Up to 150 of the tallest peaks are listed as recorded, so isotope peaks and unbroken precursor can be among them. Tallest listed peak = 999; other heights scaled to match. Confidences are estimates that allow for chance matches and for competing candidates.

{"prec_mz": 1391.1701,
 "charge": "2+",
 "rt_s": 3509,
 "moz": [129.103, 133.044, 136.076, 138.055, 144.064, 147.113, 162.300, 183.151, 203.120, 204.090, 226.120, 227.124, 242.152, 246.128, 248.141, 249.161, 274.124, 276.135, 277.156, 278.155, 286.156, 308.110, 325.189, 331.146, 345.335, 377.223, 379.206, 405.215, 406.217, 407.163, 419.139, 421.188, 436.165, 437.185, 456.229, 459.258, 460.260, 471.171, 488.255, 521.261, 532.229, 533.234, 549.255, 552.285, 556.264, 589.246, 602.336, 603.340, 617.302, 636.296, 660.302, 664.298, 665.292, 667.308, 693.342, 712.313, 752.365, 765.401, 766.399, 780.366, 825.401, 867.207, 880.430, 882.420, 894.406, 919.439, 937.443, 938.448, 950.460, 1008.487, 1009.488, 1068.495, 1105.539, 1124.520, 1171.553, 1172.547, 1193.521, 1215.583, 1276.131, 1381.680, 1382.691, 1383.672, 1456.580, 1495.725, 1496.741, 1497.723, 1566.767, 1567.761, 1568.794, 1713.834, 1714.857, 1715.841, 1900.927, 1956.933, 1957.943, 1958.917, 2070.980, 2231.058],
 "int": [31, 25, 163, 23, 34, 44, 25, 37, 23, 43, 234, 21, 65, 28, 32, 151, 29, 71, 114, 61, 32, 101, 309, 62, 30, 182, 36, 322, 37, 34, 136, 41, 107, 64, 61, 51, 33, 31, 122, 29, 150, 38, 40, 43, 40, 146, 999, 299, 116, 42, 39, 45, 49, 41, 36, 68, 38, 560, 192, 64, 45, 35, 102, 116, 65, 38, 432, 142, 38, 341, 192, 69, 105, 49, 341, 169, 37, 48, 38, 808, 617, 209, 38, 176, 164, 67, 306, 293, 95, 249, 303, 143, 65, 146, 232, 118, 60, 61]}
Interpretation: YLQFC[Carbamidomethyl]LGWFANPIYAGDYPQVMK
Reliability: 99%
Precursor error: +4.5 ppm; Explained intensity: 75%; Cleavages seen: 20 of 22; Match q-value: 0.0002; Protein: Lactase-like protein (LCTL, Q6UWM7); Protein positions: 282-304; Taxon: Homo sapiens; Residues the ladder does not order: Y1-L2, P19-Q20
Fragment annotation:
m/z 129.103: y1-H2O+
m/z 133.044: C(cam) immonium
m/z 136.076: Y immonium
m/z 147.113: y1+
m/z 226.120: int PQ
m/z 227.124: int PQ isotope
m/z 242.152: int LQ
m/z 246.128: int C[Carbamidomethyl]L-CO
m/z 248.141: int QF-CO
m/z 249.161: a2+
m/z 274.124: int C[Carbamidomethyl]L
m/z 276.135: int QF
m/z 277.156: b2+
m/z 278.155: y2+
m/z 325.189: int NPI
m/z 331.146: int C[Carbamidomethyl]LG
m/z 377.223: y3+
m/z 405.215: b3+
m/z 406.217: b3+ isotope
m/z 436.165: int QFC[Carbamidomethyl]
m/z 456.229: int PQVM
m/z 488.255: y4-NH3+
m/z 552.285: b4+
m/z 602.336: y5+
m/z 603.340: y5+ isotope
m/z 712.313: b5+
m/z 765.401: y6+
m/z 766.399: y6+ isotope
m/z 825.401: b6+
m/z 880.430: y7+
m/z 882.420: b7+
m/z 919.439: y8-H2O+
m/z 937.443: y8+
m/z 938.448: y8+ isotope
m/z 950.460: y16++
m/z 1008.487: y9+
m/z 1009.488: y9+ isotope
m/z 1068.495: b8+
m/z 1171.553: y10+
m/z 1172.547: y10+ isotope
m/z 1215.583: b9+
m/z 1381.680: y12+
m/z 1382.691: y12+ isotope
m/z 1495.725: y13+
m/z 1496.741: y13+ isotope
m/z 1497.723: b12+
m/z 1566.767: y14+
m/z 1567.761: y14+ isotope
m/z 1713.834: y15+
m/z 1956.933: y17+
m/z 1957.943: y17+ isotope

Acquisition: The biological material was derived from Homo sapiens. Sample details: material: lens fiber cells; extract: urea-insoluble fraction; lens region: outer nucleus. Enzyme: trypsin. Spectra were recorded on Q Exactive using HCD fragmentation.